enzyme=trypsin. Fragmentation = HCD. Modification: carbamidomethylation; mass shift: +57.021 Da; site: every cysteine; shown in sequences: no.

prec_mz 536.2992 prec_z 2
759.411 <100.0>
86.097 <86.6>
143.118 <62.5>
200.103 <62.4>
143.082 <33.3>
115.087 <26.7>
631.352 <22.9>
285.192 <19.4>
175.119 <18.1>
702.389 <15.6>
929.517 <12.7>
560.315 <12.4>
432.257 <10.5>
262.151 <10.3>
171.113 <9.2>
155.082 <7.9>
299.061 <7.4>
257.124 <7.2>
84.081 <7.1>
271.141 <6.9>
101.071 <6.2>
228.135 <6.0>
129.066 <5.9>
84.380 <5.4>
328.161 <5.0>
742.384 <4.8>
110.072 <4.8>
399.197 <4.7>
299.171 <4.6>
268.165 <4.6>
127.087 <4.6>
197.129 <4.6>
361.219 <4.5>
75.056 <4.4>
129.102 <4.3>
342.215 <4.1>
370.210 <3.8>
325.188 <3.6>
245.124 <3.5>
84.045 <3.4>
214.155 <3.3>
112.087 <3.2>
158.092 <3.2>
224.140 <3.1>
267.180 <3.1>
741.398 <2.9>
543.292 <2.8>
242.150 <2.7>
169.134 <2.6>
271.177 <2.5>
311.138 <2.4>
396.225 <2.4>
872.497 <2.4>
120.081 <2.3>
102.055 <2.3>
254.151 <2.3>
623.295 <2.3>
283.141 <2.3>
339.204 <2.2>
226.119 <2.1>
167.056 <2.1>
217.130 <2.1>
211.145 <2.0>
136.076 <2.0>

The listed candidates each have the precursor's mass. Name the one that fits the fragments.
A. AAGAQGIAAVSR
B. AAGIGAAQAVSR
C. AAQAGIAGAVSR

The answer is B.

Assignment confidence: near certain
Peak assignments: 175.12: y1 | 262.15: y2 | 361.22: y3 | 432.26: y4 | 560.32: y5 | 631.35: y6 | 702.39: y7 | 759.41: y8 | 872.50: y9 | 929.52: y10 | 143.08: b2 | 200.10: b3 | 370.21: b5 | 158.09: y1-NH3 | 245.12: y2-NH3 | 543.29: y5-NH3 | 741.40: y8-H2O | 742.38: y8-NH3 | 115.09: a2 | 342.22: a5 | 129.07: int. AG | 143.12: int. GI-CO | 171.11: int. GI | 228.14: int. GIG | 242.15: int. AGI | 271.14: int. AAQ | 299.17: int. QAV | 328.16: int. GAAQ | 84.05: immonium Q-NH3 | 86.10: immonium L/I | 101.07: immonium Q | 112.09: immonium R-NH3